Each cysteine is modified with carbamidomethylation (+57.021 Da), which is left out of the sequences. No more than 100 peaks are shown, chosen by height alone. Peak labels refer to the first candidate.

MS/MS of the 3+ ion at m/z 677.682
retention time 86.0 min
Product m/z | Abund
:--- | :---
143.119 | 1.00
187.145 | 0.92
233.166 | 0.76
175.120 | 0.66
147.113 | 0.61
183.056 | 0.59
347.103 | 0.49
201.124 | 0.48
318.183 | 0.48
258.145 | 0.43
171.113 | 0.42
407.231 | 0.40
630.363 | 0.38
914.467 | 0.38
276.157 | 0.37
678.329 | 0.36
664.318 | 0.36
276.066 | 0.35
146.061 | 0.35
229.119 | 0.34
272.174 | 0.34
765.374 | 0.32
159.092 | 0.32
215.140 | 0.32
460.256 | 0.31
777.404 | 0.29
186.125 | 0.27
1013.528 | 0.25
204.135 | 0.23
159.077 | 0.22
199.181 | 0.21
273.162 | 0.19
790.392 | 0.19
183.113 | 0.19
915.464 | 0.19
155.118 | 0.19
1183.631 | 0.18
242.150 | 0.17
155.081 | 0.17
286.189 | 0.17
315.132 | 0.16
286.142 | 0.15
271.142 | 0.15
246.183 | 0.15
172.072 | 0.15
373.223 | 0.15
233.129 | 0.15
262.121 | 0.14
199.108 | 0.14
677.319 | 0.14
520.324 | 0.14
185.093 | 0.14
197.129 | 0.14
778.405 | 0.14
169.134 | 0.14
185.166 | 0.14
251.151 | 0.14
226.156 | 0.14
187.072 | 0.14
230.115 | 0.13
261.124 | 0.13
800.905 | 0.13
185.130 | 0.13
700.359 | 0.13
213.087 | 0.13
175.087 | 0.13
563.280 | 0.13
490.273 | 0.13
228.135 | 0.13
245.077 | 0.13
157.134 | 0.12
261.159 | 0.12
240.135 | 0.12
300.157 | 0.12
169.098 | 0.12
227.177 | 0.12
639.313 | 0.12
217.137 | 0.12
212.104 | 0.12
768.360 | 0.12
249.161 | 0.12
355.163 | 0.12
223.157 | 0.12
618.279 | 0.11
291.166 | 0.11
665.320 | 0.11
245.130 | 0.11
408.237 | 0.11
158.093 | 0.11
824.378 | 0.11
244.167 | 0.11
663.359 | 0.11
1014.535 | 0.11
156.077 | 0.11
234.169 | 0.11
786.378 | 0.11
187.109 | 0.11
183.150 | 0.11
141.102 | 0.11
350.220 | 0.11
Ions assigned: y1 +K 147.113, y2 +E 276.157, y6 664.318, y7 +I 777.404, y8 +H 914.467, y9 +V 1013.528, y11 +GI 1183.631, y13++ +AA 663.359, b2 +GI 171.113, b3 +F 318.183, y2-H2O 258.145, a2 143.119, int AGI 242.150, int DAAG 315.132, int CDA 347.103, int IVH 350.220, y6 iso1 665.320, y7 iso1 778.405, y8 iso1 915.464, y9 iso1 1014.535
Possible peptides:
1) GIFICDAAGIVHITTADEK, probability 99%
Modifications: only the fixed ones
Molecular formula: C89H143N23O29S
Monoisotopic mass: 2030.0143 Da
Intensity explained: 28%
Bonds covered: 10 of 18
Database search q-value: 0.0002
Order taken from the database: G1-I2, I4-D6, G9-I10, T14-D17

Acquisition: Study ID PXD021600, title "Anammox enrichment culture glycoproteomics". The study covers Candidatus Kuenenia stuttgartensis and Candidatus Brocadia sapporoensis. Recorded for this sample: material: enrichment culture biomass. Protein digestion was performed with trypsin. Instrument used: Q Exactive. Fragmentation used: HCD.